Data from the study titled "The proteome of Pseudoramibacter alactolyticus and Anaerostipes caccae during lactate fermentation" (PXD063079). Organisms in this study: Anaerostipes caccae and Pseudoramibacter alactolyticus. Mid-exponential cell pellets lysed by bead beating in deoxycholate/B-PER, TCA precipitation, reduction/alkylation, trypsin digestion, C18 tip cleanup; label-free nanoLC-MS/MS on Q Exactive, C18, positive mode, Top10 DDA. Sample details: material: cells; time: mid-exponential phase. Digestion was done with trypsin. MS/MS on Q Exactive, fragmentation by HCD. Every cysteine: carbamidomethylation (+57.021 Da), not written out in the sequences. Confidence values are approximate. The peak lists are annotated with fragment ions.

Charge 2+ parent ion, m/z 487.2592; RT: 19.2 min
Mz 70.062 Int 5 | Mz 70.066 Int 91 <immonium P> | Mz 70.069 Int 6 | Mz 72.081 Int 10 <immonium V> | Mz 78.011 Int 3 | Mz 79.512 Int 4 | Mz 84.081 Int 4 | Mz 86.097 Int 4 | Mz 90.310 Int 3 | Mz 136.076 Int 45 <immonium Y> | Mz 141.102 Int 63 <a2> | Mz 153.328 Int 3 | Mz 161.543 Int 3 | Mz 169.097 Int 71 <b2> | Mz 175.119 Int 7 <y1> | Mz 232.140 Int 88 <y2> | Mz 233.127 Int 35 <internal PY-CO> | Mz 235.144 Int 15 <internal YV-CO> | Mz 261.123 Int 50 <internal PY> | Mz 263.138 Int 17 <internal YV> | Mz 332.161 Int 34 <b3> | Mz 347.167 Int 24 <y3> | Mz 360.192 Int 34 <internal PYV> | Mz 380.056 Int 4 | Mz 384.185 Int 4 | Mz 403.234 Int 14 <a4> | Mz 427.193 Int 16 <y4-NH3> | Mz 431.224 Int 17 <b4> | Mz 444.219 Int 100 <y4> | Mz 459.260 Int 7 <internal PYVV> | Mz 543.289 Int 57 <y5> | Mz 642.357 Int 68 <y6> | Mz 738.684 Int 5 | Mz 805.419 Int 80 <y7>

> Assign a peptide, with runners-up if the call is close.
APYVVPN(+0.98)GR - 98%

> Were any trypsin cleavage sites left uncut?
Zero.